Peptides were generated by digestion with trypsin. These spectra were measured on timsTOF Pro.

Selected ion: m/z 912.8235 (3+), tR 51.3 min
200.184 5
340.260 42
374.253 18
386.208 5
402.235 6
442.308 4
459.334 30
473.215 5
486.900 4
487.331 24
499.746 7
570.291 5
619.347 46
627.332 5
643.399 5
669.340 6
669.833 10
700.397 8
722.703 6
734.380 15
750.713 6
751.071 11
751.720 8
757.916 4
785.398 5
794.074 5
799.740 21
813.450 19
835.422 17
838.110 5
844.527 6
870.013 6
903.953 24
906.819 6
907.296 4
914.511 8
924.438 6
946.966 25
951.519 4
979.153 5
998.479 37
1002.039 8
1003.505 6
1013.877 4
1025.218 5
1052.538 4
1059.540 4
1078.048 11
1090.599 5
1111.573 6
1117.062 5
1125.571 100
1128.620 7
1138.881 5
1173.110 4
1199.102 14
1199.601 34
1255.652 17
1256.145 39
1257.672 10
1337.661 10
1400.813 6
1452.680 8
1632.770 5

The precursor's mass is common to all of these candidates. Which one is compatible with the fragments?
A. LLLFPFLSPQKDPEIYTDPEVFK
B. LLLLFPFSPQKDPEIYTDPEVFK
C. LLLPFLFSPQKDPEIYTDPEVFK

LLLFPFLSPQKDPEIYTDPEVFK (A). For the b and y ions, the match counts are 21 for A, 18 for B and 18 for C.

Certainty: secure, 99%
Ions assigned:
1125.571 y19++
619.347 y5
340.260 b3
1256.145 y21++ iso1
998.479 y8
1199.601 y20++ iso1
459.334 a4
946.966 y16++
487.331 b4
799.740 y20+++
813.450 b14++
835.422 y7
1255.652 y21++
734.380 y6
1199.102 y20++
1337.661 y11
700.397 b12++
1002.039 b17++
1452.680 y12
499.746 y8++
1111.573 y9
669.340 y11++
906.819 precursor-H2O+++
844.527 b7
1003.505 y17++
1117.062 y19-NH3++
951.519 b16++